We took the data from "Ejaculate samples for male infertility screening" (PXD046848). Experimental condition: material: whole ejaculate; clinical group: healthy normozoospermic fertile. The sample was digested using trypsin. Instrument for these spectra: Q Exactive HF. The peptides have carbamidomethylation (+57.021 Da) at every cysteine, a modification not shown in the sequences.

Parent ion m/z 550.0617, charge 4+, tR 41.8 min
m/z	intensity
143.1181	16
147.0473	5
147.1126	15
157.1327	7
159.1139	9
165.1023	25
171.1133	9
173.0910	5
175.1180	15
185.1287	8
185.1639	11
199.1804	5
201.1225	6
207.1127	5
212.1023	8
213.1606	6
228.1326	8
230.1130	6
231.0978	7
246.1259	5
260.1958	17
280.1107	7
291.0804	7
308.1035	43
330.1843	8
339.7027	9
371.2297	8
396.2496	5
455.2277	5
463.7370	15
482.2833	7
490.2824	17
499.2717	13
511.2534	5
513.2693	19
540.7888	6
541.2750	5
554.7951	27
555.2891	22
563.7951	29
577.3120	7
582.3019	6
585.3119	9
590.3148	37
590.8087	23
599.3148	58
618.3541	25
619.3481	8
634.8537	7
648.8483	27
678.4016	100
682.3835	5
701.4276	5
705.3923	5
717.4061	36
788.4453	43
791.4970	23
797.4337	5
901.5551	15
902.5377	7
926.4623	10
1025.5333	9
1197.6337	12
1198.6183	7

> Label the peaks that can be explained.
147.1126	y1
260.1958	y2
490.2824	y4
618.3541	y5
717.4061	y6
788.4453	y7
797.4337	b7
926.4623	b8
463.7370	b8++
1025.5333	b9
513.2693	b9++
563.7951	b10++
1197.6337	b11
599.3148	b11++
648.8483	b12++
705.3923	b13++
371.2297	y3-H2O
455.2277	b8-NH3++
554.7951	b10-H2O++
555.2891	b10-NH3++
590.3148	b11-H2O++
590.8087	b11-NH3++
143.1181	AV-CO internal
157.1327	LA-CO internal
171.1133	AV internal
173.0910	TA internal
185.1287	LA internal
185.1639	VL-CO internal
201.1225	VT internal
212.1023	PN internal
213.1606	VL internal
228.1326	VQ internal
230.1130	QT internal
231.0978	TE internal

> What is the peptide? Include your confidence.
1. KSVRPNDEVTAVLAVQTELK (prob. 0.99)

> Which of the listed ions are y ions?
y1, y2, y4, y5, y6 and y7.

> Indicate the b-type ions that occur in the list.
b7, b8, b9, b10, b11, b12 and b13.

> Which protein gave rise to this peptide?
Prolactin-inducible protein (PIP, P12273), residues 44 to 63.